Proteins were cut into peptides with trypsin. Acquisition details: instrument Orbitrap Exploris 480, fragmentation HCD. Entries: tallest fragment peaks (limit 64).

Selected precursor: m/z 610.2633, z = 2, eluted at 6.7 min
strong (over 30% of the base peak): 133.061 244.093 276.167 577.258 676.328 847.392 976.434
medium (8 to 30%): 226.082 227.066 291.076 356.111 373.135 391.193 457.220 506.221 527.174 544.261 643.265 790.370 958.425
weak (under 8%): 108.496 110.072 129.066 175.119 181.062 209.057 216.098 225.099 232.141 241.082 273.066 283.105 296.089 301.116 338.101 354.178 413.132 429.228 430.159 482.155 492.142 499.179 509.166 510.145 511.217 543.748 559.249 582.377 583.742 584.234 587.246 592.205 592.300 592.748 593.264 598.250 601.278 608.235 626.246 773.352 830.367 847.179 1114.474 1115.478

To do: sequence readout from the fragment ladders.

Precursor: m/z 610.2633; charge: 2+; neutral mass: 1218.512 Da.

Here is the y series, read from the C-terminus and starting from water plus a proton (19.018):
y1 175.119: +156.101 = R
y2 276.167: +101.048 = T
y3 391.193: +115.026 = D
y4 506.221: +115.028 = D
y5 577.258: +71.037 = A
y6 676.328: +99.070 = V
y7 790.370: +114.042 = N
y8 847.392: +57.022 = G
y9 976.434: +129.042 = E
Beyond the last y ion, up to the whole peptide (MH+): 243.09 = a gap that could be D + Q, or E + N, or G + W

Here is the b series, read from the N-terminus and starting from a proton (1.007):
b2 244.093: +243.086 = a gap that could be D + Q, or E + N, or G + W
b3 373.135: +129.042 = E
b4 430.159: +57.024 = G
b6 643.265: +213.106 = a gap that could be G + R, or N + V

Sequence with mass gaps: {243.086}EGNVADDTR.

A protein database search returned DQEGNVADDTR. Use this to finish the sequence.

DQ weighs 243.086, for the gap of 243.086.
Total: 1218.511 Da calculated, 1218.512 Da from the precursor.

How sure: 0.99
Assignments: y8 = 847.39; y5 = 577.26; y9 = 976.43; b2 = 244.09; y2 = 276.17; y6 = 676.33; y4 = 506.22; y7 = 790.37; b2-NH3 = 227.07; y3 = 391.19; b3 = 373.14; y9-H2O = 958.43; b2-H2O = 226.08; b3-NH3 = 356.11; b6 = 643.27; b5-NH3 = 527.17; y1 = 175.12; a2 = 216.10; y8-NH3 = 830.37; b4-NH3 = 413.13; internal EGN = 301.12; y10-H2O(2+) = 543.75; internal EGN-H2O = 283.11; b6-NH3 = 626.25; y5-H2O = 559.25; b4 = 430.16